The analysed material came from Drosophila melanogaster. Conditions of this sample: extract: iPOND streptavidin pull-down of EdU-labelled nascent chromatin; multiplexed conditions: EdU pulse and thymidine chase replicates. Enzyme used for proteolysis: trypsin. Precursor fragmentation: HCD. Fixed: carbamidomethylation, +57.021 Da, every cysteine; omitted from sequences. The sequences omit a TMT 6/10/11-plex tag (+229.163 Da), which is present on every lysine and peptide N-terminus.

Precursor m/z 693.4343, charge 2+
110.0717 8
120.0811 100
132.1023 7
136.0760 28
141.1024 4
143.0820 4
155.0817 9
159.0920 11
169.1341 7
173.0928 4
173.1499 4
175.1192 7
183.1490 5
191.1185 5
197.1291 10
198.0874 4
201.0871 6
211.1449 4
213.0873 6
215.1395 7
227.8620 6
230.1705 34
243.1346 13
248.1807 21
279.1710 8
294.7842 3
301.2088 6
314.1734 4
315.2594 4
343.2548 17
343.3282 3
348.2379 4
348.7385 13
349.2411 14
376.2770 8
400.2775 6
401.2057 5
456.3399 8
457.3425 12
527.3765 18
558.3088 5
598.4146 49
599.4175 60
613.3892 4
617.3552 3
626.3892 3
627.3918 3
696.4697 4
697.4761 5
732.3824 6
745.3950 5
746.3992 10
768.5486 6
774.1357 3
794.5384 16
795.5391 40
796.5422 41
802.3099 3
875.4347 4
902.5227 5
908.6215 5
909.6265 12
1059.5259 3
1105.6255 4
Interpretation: LIAAPVLEAFL
Certainty: 99%
Modified residues: only the fixed ones | Chemical formula: C65[13C]4H113N12[15N]O16 | Precursor mass error: +0.6 ppm | Share of listed intensity explained: 36% | Cleavages seen: 7 of 10 | Protein: ALG1, chitobiosyldiphosphodolichol beta-mannosyltransferase (Alg1, Q9VEE9) | Observed mass: 1384.854 Da
Peak labels:
132.1023 → y(1) +L
279.1710 → y(2) +F
343.2548 → b(1) +L
456.3399 → b(2) +I
527.3765 → b(3) +A
598.4146 → b(4) +A
794.5384 → b(6) +PV
315.2594 → a(1)
314.1734 → int(LEA)
120.0811 → immonium F
230.1705 → cleaved tag